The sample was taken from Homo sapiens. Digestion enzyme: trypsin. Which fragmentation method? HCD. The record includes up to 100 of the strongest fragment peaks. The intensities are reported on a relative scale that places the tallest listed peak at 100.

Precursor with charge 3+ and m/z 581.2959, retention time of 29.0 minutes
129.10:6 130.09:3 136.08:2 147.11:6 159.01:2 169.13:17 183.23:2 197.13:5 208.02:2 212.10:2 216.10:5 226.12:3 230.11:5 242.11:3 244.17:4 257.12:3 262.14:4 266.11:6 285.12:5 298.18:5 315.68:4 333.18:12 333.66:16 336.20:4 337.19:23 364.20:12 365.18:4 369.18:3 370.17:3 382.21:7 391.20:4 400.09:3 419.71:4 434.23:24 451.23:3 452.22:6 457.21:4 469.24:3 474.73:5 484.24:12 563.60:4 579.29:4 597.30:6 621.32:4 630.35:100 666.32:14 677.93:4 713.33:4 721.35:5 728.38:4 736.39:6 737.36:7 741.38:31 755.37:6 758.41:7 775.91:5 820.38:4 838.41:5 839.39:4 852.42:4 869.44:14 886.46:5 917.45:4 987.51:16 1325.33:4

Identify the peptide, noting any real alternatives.
  QGPVSQSATQQPVTADK | 99%

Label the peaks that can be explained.
129.10 y1-H2O+; 130.09 y1-NH3+; 147.11 y1+; 169.13 int. PV-CO; 197.13 int. PV; 212.10 int. TQ-H2O; 216.10 int. SQ; 226.12 int. QP; 230.11 int. TQ; 257.12 int. QQ; 262.14 y2+; 266.11 b3-NH3+; 298.18 int. PVT; 315.68 y6++; 333.18 y3+; 364.20 b4-H2O+; 365.18 b4-NH3+; 382.21 b4+; 434.23 y4+; 451.23 b5-H2O+; 452.22 b5-NH3+; 469.24 b5+; 484.24 int. PVTAD; 579.29 b6-H2O+; 597.30 b6+; 630.35 y6+; 666.32 b7-H2O+; 737.36 b8-H2O+; 741.38 y7-NH3+; 755.37 b8+; 758.41 y7+; 838.41 b9-H2O+; 839.39 b9-NH3+; 869.44 y8-NH3+; 886.46 y8+; 987.51 y9+

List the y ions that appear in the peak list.
y1, y2, y3, y4, y6, y7, y8 and y9.